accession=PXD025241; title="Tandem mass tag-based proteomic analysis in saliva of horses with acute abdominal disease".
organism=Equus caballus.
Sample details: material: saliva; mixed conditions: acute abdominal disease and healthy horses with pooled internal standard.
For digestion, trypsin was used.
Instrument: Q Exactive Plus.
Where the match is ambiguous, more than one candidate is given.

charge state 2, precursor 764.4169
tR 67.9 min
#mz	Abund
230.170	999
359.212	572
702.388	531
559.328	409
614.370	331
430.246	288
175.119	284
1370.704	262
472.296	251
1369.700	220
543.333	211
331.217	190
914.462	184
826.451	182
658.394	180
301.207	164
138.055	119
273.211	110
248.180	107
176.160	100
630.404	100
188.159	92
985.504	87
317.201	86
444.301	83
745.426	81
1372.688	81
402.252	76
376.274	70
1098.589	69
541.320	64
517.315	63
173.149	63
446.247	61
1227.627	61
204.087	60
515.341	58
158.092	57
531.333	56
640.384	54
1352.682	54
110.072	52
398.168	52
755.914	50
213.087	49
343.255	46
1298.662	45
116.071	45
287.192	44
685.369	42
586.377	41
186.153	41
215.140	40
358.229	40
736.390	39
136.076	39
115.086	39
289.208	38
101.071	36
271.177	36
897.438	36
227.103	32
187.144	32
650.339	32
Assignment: [+229.1629]-AELAPDGQGATLR (99%)
Formula: C62[13C]4H111N18[15N]O22
Precursor error: -4.1 ppm
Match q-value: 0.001
Order not shown by the fragments: P5-D6, G7-L12
Assignments: 175.12 -> y1, 702.39 -> y7, 914.46 -> y9, 985.50 -> y10, 1098.59 -> y11, 1227.63 -> y12, 301.21 -> b1, 430.25 -> b2, 543.33 -> b3, 614.37 -> b4, 826.45 -> b6, 158.09 -> y1-NH3, 271.18 -> y2-NH3, 897.44 -> y9-NH3, 273.21 -> a1, 402.25 -> a2, 515.34 -> a3, 586.38 -> a4, 398.17 -> int PDGQ, 101.07 -> imm(Q), 230.17 -> cleaved tag